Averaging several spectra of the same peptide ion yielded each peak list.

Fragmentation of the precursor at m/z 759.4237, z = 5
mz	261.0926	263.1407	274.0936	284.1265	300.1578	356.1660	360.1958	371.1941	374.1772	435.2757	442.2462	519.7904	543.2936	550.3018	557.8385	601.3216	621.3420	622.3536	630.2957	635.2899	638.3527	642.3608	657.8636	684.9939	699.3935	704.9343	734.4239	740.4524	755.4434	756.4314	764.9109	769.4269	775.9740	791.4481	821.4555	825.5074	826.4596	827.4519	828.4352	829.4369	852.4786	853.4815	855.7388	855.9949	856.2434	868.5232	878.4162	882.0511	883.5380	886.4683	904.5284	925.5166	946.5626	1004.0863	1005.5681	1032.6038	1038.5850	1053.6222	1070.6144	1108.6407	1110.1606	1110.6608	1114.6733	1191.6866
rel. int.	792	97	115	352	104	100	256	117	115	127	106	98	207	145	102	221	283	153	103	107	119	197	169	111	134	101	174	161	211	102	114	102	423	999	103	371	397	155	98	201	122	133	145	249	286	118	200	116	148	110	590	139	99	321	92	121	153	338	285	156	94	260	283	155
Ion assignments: 261.0926 = b2, 775.9740 = y15^2, 825.5074 = y16^2, 1053.6222 = y20^2, 1004.0863 = y19^2, 1070.6144 = y29^3, 1110.6608 = y10, 755.4434 = y7, 543.2936 = y5, 642.3608 = y6, 740.4524 = y14^2, 1191.6866 = y22^2, 868.5232 = y8, 882.0511 = y17^2, 374.1772 = b3, 442.2462 = y4, 704.9343 = y13^2, 356.1660 = b3-H2O, 946.5626 = y18^2, 263.1407 = y5-H2O^2, 1110.1606 = y21^2
ID: EMLPIVDKPM[+15.9949]IQYIVDEIVAAGIKEILLVTHASK
Assignment confidence: high, 98%
Lower-ranked matches: none found
Mods: oxidation on M10 | Formula: C173H290N40O50S2 | Calculated mass: 3792.0821 Da | Protein: UTP--glucose-1-phosphate uridylyltransferase (galF, P0AAB6) | Species: Escherichia coli | Residues the ladder does not order: E1-M2, P4-I5, V6-Q12, G22-K24, E25-I26, H31-K34

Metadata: The biological material was derived from Escherichia coli. Frag. method: HCD.